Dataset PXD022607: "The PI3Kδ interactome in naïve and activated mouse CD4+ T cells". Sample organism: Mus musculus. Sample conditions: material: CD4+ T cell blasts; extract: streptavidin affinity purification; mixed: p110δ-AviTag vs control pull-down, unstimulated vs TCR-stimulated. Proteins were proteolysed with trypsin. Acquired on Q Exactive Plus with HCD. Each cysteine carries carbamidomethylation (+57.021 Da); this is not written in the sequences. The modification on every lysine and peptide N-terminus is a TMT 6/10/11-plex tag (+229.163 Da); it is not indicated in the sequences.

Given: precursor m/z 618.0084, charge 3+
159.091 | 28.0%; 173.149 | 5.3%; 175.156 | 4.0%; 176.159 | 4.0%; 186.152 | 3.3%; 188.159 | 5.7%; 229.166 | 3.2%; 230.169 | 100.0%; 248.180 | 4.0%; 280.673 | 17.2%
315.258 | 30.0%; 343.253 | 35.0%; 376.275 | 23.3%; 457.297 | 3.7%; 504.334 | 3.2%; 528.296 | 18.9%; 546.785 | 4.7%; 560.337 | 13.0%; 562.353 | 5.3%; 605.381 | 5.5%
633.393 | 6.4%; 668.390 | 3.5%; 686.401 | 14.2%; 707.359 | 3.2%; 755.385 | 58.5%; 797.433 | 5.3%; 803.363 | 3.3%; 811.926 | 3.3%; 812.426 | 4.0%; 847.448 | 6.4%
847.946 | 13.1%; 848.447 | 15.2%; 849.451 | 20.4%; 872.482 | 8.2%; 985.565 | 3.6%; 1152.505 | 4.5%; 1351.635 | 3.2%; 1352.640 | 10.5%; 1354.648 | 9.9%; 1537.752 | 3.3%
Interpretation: no peptide assigned
Observed mass: 1851.003 Da